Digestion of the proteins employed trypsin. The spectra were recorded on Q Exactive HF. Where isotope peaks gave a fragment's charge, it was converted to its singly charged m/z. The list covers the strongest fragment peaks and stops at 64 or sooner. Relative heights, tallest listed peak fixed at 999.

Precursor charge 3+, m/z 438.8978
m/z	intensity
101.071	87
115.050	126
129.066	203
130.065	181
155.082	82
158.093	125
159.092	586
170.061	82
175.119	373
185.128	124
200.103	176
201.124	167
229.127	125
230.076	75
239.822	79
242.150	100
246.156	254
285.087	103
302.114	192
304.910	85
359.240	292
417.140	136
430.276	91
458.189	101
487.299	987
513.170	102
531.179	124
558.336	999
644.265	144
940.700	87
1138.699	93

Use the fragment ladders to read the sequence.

Precursor m/z 438.8978 at 3+ works out to 1313.672 Da neutral mass.

We read the y series from the C-terminus, starting from water plus a proton (19.018):
y1 175.119: +156.101 = R
y2 246.156: +71.037 = A
y3 359.240: +113.084 = L/I
y4 430.276: +71.036 = A
y5 487.299: +57.023 = G
y6 558.336: +71.037 = A
MH+ exceeds the last y ion by 756.34, corresponding to residues left unassigned

b ions read from the N-terminal end; the starting point is a proton (1.007):
b(n) 115.050: +114.043 = a mass that would fit N, or G + G
b(n) 230.076: +115.026 = D
b(n) 531.179: +301.103 = a mass that would fit D + W
b(n) 644.265: +113.086 = L/I

Between the cleavages of b 644.265 and y 558.336, by the precursor mass: 113.09 = L/I

Reading, N- to C-terminus: <gap 114.043>D<gap 301.103>LLAGALAR (unresolved stretches are given as masses). L is written for L/I.

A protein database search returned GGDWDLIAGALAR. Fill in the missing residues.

114.043 = GG (calculated 114.043)
301.103 = WD (calculated 301.106)
Total: 1313.673 Da calculated, 1313.672 Da from the precursor.

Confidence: 0.99
Peaks accounted for:
| m/z | ion |
|---|---|
| 101.071 | AG-CO internal |
| 115.050 | b2 |
| 129.066 | AG internal |
| 158.093 | y1-NH3 |
| 159.092 | immonium W |
| 175.119 | y1 |
| 185.128 | IA internal |
| 200.103 | AGA internal |
| 229.127 | y2-NH3 |
| 230.076 | b3 |
| 242.150 | IAG internal |
| 246.156 | y2 |
| 302.114 | DW internal |
| 359.240 | y3 |
| 417.140 | DWD internal |
| 430.276 | y4 |
| 487.299 | y5 |
| 513.170 | b5-H2O |
| 531.179 | b5 |
| 558.336 | y6 |
| 644.265 | b6 |